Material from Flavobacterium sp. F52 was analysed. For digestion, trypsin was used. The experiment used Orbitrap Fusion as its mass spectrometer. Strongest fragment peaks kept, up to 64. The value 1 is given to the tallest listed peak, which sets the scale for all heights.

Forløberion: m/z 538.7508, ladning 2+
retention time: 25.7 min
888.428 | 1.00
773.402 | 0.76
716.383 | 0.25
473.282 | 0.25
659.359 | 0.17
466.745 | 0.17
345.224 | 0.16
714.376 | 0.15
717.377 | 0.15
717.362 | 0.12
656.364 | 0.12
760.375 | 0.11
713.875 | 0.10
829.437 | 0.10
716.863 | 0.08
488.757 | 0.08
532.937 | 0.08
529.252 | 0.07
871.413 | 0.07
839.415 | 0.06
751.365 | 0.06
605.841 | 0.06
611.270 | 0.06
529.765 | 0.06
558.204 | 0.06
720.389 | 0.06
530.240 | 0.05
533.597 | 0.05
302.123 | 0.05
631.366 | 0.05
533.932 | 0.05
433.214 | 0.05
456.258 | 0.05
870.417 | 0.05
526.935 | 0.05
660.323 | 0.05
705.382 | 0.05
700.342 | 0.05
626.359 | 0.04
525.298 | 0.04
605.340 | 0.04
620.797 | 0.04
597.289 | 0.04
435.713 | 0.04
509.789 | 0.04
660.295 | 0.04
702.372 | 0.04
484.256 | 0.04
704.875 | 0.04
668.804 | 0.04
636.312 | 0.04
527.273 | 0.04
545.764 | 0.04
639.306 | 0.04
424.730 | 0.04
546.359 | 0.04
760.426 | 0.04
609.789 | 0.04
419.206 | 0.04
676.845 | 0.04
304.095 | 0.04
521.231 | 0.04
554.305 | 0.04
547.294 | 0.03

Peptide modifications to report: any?
No, none.

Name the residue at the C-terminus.
R = arginine.

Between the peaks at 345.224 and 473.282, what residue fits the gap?
For a gap of 128.058, the match is glutamine (Q), with residue mass 128.059.

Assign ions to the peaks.
y3 at 345.22, y4 at 473.28, y5 at 659.36, y6 at 716.38, y7 at 773.40, y8 at 888.43, b3 at 304.10, y4-NH3 at 456.26, y8-H2O at 870.42, y8-H2O²⁺ at 435.71, precursor-NH3²⁺ at 530.24

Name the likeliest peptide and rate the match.
GMDGGWQGIR - 0.99